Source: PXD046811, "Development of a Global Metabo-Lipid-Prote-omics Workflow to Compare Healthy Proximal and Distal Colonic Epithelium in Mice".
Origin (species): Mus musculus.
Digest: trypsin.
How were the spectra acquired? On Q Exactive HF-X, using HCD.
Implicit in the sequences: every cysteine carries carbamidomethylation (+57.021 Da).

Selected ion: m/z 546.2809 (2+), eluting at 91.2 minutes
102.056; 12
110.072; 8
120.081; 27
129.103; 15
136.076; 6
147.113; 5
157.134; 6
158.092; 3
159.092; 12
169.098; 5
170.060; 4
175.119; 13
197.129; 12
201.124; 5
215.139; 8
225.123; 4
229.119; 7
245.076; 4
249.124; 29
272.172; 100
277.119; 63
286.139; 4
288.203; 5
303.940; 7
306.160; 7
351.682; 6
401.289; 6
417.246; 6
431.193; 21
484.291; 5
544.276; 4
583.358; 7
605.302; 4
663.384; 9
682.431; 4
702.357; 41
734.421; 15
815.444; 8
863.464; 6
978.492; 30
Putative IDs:
1. FELPAFDPR (almost certain)
Chemical formula: C52H74N12O14
Mass error: +2.3 ppm
Explained intensity: 61%
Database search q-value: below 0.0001
Source protein: Bifunctional polynucleotide phosphatase/kinase (Pnkp, Q9JLV6)
Protein positions: 335-343
Residues whose order the peaks leave open: F1-E2, A5-D7
Peaks accounted for:
y2	272.172
b2	277.119
y6	702.357
a2	249.124
Imm-F	120.081
int. PAFD	431.193
y1	175.119
Imm-E	102.056
y7	815.444
y6++	351.682
int. PA	169.098
y5	605.302
y1-NH3	158.092